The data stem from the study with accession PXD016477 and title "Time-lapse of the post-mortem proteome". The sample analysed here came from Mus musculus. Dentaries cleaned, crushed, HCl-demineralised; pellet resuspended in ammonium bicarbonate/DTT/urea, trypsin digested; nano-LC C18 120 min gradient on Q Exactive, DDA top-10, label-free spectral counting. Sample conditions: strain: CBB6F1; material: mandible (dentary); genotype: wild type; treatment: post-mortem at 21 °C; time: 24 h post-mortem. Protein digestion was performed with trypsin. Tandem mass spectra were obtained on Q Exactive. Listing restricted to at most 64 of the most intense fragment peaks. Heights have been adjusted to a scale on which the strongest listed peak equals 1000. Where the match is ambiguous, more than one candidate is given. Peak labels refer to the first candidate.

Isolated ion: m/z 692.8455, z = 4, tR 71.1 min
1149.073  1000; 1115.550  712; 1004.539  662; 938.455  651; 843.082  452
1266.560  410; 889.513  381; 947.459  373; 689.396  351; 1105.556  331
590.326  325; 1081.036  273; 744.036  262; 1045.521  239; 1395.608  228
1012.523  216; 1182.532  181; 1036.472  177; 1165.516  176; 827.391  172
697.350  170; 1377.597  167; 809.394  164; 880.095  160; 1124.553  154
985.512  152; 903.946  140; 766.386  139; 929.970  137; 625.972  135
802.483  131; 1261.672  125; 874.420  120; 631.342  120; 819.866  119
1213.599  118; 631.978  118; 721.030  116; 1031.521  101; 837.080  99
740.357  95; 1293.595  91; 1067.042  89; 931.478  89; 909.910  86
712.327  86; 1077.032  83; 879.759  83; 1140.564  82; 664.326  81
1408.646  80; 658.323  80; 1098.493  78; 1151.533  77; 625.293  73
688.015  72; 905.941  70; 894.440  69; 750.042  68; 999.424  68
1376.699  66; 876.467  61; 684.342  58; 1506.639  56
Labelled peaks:
ion	m/z
y5	590.326
y6 +V	689.396
y7 +L	802.483
y8 +S	889.513
y9 +D	1004.539
y11 +EK	1261.672
y11++	631.342
y12 +D	1376.699
y17++	1012.523
y19++ +GE	1105.556
y20++ +S	1149.073
y20+++	766.386
y21++ +E	1213.599
y21+++	809.394
y22+++ +T	843.082
b10	1151.533
y20-NH3++	1140.564
b15-NH3++	874.420
First choice: LQTESGEYSRQLDEKDSLVSQLSR (confidence 99%)
Elemental formula: C115H190N34O45
Calculated monoisotopic mass: 2767.3624 Da
Explained intensity: 40%
Bond coverage: 13 of 23
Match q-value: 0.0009
Protein's organism: Mus musculus
Observed mass: 2767.353 Da
Order not shown by the fragments: L1-Q2, G6-E7, Y8-R10, Q11-L12, E14-K15, S20-R24